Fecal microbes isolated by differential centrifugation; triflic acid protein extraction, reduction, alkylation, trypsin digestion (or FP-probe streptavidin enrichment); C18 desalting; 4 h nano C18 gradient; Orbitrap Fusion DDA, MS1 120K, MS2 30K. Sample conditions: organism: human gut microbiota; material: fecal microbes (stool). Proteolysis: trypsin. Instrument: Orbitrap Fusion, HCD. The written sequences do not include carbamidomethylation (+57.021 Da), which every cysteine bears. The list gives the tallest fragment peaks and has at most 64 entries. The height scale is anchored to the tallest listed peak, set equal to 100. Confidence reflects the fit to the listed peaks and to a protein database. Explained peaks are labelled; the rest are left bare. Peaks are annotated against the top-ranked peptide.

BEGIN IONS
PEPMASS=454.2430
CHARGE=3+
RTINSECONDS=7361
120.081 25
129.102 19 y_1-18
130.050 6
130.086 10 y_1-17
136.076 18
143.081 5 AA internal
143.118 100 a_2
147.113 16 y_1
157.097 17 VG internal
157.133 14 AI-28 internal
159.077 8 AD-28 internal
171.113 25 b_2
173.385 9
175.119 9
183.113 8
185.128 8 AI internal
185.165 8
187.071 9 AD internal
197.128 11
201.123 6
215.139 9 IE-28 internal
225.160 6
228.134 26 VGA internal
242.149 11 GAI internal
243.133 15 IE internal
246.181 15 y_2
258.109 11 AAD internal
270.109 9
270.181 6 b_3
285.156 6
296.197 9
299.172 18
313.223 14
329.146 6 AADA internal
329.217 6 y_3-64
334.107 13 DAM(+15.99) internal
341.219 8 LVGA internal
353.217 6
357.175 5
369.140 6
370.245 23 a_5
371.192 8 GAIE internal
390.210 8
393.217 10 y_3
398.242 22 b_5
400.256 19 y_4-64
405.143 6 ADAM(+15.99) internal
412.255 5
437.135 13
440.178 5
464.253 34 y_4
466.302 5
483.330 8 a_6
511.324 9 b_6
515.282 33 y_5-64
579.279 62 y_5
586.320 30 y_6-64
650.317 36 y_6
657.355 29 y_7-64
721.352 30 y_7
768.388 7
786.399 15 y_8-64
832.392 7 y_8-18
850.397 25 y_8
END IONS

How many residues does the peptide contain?
Residue count: 14.

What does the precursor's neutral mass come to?
Result 1359.707 Da; calc: (m/z − 1.00728) × 3.

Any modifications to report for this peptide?
Yes, the peptide has oxidation on M12.

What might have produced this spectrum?
GLVGAIEAADAM(+15.99)VK (very high, 99%)

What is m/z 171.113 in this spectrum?
m/z 171.113 is b_2: the first 2 residues (GL), charge 1+.

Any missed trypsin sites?
None present.